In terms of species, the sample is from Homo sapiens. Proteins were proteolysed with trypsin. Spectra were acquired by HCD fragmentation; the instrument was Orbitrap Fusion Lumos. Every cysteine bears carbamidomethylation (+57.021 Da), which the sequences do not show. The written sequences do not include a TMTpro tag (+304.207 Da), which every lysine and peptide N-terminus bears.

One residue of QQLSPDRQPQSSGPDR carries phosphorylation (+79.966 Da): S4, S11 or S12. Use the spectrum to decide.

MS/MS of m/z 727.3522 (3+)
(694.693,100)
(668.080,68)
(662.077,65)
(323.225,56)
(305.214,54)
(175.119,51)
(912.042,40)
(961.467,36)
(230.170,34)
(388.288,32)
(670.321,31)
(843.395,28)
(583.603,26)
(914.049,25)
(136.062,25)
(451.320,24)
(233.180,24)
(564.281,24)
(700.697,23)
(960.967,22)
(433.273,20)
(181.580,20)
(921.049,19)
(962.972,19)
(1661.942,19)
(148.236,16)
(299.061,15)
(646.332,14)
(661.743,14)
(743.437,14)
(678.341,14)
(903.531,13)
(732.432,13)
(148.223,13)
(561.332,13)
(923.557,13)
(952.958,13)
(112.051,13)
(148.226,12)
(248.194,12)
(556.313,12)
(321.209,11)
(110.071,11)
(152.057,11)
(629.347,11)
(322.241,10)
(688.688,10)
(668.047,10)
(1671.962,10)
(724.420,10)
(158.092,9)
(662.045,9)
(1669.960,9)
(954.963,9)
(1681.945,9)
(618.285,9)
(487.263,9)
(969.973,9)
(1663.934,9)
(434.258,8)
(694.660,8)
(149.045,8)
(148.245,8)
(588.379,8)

S4 fits y10^2 at 564.281, y12^2 at 670.321 and y8 at 843.395; the alternative, S11, fails to. The ions y10^2 at 564.281, y12^2 at 670.321 and y8 at 843.395 fit S4 and not S12. The modification lies on S4, hence QQLS[+79.9663]PDRQPQSSGPDR.

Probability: 0.99
Peak labels:
m/z 694.69: precursor-H3PO4^3
m/z 305.21: cleaved tag
m/z 175.12: y1
m/z 670.32: y12^2
m/z 843.40: y8
m/z 564.28: y10^2
m/z 433.27: b1
m/z 743.44: b4-H3PO4
m/z 561.33: b2
m/z 556.31: b7-H3PO4^2
m/z 158.09: y1-NH3
m/z 618.29: y6